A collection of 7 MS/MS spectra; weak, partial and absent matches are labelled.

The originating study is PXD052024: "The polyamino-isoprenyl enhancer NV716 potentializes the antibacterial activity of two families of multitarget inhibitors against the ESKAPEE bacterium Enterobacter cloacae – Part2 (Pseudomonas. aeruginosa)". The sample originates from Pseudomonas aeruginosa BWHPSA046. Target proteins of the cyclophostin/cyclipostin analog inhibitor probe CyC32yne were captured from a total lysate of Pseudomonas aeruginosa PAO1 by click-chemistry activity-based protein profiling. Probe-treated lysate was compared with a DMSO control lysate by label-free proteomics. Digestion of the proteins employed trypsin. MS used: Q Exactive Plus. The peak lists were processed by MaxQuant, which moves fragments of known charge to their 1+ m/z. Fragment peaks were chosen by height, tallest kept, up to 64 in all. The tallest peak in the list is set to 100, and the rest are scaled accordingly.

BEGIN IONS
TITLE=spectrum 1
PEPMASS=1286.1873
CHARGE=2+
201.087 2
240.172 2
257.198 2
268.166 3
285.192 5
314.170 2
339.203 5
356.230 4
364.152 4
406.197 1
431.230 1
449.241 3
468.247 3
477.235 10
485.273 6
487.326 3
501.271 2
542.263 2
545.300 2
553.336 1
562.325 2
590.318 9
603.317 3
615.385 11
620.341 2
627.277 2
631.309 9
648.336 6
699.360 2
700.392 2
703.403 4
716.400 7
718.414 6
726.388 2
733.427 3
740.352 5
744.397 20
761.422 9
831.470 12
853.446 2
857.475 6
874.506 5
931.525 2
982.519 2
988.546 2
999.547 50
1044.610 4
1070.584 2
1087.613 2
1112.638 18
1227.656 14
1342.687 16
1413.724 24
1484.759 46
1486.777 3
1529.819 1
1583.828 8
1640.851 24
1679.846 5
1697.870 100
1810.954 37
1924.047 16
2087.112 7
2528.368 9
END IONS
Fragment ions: internal-AE at 201.09; a2 at 257.20; b2-NH3 at 268.17; b2 at 285.19; internal-LAE at 314.17; b3-NH3 at 339.20; b3 at 356.23; internal-AEY at 364.15; internal-EYL at 406.20; b4-NH3 at 468.25; internal-LAEY at 477.24; b4 at 485.27; y4 at 487.33; y6 at 615.39; a5 at 620.34; b5-NH3 at 631.31; b5 at 648.34; a6 at 733.43; b6-NH3 at 744.40; b6 at 761.42; b7-NH3 at 857.48; b7 at 874.51; b8 at 931.53; y10-NH3 at 982.52; b9 at 988.55; y10 at 999.55; b10-NH3 at 1070.58; b10 at 1087.61; y11 at 1112.64; y12 at 1227.66; y13 at 1342.69; y14 at 1413.72; y15 at 1484.76; y16 at 1583.83; y17 at 1640.85; y18-H2O at 1679.85; y18 at 1697.87; y19 at 1810.95; y20 at 1924.05; y21 at 2087.11
Suggested sequence: K(+43.01)LAEYLIGGVAADDLPASEGANILK (85%)
Monoisotopic mass: 2570.3592 Da
Bonds covered: 16 of 24
Protein match: Arginine deiminase (arcA, P13981)

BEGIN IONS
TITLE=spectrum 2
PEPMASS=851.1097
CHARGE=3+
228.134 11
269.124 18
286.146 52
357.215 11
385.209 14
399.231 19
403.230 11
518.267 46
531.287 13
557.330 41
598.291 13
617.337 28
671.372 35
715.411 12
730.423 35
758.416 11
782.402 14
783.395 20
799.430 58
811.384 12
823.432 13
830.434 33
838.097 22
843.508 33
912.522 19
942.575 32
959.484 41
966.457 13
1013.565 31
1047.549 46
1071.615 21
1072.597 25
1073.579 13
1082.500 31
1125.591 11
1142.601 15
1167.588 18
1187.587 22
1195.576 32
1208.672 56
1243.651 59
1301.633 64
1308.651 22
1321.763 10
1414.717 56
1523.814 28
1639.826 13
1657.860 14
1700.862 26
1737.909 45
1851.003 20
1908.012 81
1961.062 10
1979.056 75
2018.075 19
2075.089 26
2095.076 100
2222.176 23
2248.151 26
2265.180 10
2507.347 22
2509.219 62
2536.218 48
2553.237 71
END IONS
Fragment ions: a4 at 357.22; b4 at 385.21; y5 at 557.33; b10++ at 598.29; y6 at 671.37; y7-NH3 at 782.40; y7 at 799.43; b14-H2O++ at 811.38; y8 at 912.52; y9 at 1013.57; b9 at 1082.50; y10-NH3 at 1125.59; y10 at 1142.60; a10 at 1167.59; b10 at 1195.58; y11 at 1243.65; b11 at 1308.65; b14 at 1639.83; y19-H2O at 2248.15
Suggested sequence: GIDVLEM(+15.99)H(+57.02)NLLTETIQNPEALK (25%); alternatively GIDVLE(+57.02)M(+15.99)HNLLTETIQNPEALK (15%)
Localization is not certain.

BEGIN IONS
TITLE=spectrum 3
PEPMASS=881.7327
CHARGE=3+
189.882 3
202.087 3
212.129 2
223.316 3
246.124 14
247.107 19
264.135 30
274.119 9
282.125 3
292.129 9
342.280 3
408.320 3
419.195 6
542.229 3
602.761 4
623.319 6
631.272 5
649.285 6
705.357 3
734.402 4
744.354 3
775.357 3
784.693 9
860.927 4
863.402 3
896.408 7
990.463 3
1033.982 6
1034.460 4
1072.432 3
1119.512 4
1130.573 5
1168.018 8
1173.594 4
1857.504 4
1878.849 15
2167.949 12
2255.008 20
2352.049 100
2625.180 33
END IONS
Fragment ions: a2 at 264.14; b2-H2O at 274.12; b2 at 292.13; y5 at 623.32; y14++ at 775.36; y22+++ at 784.69; y8 at 896.41; y18++ at 990.46; y19++ at 1033.98; y21-NH3++ at 1119.51; y22-NH3++ at 1168.02; y17 at 1878.85; y20 at 2167.95; b21 at 2255.01; y22 at 2352.05
Suggested sequence: QYPSTSTTVEGH(+57.02)TDSVGTDAYNQK (15%); alternatively QYPSTSTTVEGHTD(+57.02)SVGTDAYNQK (15%)
Localization is not certain.

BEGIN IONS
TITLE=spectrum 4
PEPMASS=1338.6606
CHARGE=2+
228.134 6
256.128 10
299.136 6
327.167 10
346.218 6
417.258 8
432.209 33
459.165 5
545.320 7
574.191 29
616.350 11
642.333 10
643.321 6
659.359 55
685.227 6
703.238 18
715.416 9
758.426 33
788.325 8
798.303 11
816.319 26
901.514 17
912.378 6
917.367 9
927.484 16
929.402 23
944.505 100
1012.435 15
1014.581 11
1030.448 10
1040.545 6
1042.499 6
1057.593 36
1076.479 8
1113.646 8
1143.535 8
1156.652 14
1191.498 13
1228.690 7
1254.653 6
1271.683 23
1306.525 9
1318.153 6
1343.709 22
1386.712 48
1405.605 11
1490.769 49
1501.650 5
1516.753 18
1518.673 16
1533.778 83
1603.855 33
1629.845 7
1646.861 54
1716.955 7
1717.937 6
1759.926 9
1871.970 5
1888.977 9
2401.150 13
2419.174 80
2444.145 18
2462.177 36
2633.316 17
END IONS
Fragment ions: internal-PSN at 299.14; y2 at 346.22; y3 at 417.26; internal-PSNC(+57.02) at 459.17; y4 at 545.32; internal-PSNC(+57.02)D at 574.19; y5-NH3 at 642.33; y5 at 659.36; internal-PSNC(+57.02)DE at 703.24; y6 at 758.43; b7 at 788.33; b8 at 917.37; y7-NH3 at 927.48; y7 at 944.51; b9-H2O at 1012.44; b9 at 1030.45; y8 at 1057.59; b10 at 1143.54; y9 at 1156.65; y10-NH3 at 1254.65; y10 at 1271.68; y11 at 1386.71; y12-NH3 at 1516.75; y12 at 1533.78; y13-NH3 at 1629.85; y13 at 1646.86; y14 at 1759.93; y15-NH3 at 1871.97; y15 at 1888.98; y20-H2O at 2444.15; y20 at 2462.18
Suggested sequence: LTPSNC(+57.02)DELLFDDVIWVNQAK(+43.01)R (85%)
Monoisotopic mass: 2675.3014 Da
Bonds covered: 15 of 21
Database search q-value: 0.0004
Protein match: Arginine deiminase (arcA, P13981)

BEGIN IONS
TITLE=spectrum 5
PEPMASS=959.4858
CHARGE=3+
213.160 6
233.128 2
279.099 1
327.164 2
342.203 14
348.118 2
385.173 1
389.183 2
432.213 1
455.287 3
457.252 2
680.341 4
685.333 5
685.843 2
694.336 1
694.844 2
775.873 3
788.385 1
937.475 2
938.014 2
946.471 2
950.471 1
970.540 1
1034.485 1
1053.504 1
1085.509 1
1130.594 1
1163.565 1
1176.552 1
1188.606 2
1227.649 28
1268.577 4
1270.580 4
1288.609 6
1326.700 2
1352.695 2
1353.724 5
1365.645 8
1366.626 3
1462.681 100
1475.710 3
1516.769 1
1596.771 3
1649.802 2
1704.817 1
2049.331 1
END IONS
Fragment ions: y4 at 457.25; b12-H2O++ at 685.33; b12++ at 694.34; b12++ isotope at 694.84; b13++ at 775.87; y8 at 946.47; y10 at 1130.59; y11 at 1227.65; b11-H2O at 1270.58; b11 at 1288.61; y12 at 1326.70; b14 at 1649.80
Suggested sequence: HAVLHNQK(+43.01)DDSVYVPLANLFDGQPR (30%); alternatively (+43.01)-HAVLHNQKDDSVYVPLANLFDGQPR (10%)
Localization is not certain.

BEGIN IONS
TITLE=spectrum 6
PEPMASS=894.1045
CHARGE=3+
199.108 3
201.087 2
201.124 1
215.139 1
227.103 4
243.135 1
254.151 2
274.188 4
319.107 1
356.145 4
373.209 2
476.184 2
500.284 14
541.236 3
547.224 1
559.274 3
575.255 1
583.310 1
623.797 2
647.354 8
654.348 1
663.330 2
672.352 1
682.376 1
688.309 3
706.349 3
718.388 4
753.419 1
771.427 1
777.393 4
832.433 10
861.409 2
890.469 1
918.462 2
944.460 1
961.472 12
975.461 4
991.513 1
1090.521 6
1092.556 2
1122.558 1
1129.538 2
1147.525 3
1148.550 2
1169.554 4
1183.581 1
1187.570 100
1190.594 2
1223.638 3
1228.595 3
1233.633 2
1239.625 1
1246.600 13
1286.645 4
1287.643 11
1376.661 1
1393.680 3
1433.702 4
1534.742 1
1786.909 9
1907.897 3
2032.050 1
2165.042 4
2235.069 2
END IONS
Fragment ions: internal-PE-CO at 199.11; internal-SI at 201.12; internal-IT at 215.14; internal-PE at 227.10; internal-EI at 243.14; b3-H2O at 254.15; y2 at 274.19; internal-PEE at 356.15; b4 at 373.21; internal-VM(+15.99)DN at 476.18; y4 at 500.28; b6 at 559.27; y5 at 647.35; b7-H2O at 654.35; b7 at 672.35; y6 at 718.39; b8-H2O at 753.42; b8 at 771.43; y7 at 832.43; a9 at 890.47; b9 at 918.46; y8-NH3 at 944.46; y8 at 961.47; y9 at 1090.52; b11 at 1147.53; y10-H2O at 1169.55; y10 at 1187.57; b12-H2O at 1228.60; b12 at 1246.60; y11 at 1286.65; y11 isotope at 1287.64; b13 at 1393.68; y12 at 1433.70
Suggested sequence: ASITGEIVM(+15.99)DNVFVPEENAFPEVR selected as M+1 (99%)
Monoisotopic mass: 2678.2898 Da
Bonds covered: 16 of 23
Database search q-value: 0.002

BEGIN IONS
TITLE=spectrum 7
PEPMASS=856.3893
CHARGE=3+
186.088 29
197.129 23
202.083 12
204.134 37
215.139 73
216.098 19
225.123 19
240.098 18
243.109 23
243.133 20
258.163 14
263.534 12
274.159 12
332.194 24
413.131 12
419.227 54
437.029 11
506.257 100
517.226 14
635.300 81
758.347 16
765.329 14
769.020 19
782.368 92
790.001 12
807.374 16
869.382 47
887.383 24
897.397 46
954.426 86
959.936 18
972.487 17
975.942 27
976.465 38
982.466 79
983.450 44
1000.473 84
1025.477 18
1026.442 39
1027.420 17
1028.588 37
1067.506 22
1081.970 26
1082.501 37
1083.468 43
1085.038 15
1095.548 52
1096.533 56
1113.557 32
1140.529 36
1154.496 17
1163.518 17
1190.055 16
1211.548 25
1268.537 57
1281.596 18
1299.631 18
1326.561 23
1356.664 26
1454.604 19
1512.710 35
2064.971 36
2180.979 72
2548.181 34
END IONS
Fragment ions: none
Suggested sequence: unknown